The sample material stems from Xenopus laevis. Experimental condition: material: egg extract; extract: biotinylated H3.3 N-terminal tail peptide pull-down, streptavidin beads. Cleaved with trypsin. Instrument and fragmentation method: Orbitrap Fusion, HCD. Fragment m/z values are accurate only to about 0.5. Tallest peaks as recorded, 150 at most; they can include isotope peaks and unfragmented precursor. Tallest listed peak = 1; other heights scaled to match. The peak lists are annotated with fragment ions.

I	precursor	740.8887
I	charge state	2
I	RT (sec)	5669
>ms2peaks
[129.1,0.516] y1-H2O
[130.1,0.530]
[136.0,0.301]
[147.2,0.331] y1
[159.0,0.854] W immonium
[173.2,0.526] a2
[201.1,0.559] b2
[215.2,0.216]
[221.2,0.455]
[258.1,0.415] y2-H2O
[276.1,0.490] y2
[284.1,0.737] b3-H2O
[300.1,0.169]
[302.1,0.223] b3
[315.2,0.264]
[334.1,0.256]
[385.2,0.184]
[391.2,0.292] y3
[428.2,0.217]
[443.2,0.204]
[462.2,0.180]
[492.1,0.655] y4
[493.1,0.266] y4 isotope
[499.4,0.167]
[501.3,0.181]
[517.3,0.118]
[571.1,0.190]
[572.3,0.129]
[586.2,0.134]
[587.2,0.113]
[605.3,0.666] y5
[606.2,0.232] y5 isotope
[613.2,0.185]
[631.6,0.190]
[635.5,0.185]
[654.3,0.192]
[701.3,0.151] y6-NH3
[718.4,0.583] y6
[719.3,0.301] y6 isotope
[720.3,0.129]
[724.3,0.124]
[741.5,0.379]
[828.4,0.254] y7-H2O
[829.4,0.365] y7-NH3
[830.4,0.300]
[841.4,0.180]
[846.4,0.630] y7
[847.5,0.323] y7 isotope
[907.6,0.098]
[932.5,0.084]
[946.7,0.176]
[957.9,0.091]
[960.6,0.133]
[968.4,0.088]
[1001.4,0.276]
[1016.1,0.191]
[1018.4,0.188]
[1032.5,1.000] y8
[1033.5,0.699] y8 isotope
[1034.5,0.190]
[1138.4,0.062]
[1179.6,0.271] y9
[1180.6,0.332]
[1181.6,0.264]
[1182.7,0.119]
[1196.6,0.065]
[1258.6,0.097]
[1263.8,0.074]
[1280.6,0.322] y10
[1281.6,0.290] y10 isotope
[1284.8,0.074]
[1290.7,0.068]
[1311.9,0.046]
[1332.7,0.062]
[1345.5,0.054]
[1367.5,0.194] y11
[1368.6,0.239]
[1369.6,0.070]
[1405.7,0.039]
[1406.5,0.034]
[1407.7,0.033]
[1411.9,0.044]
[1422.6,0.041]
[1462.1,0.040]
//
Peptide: LSTFWQLLTDEK - confident
Modifications: none
Molecular formula: C69H105N15O21
Calculated mass: 1479.7609 Da
Protein: EIF-2-alpha kinase activator GCN1 (gcn1.L, A0A1L8I066)
Location: 540-551
Species: Xenopus laevis
Order not shown by the fragments: none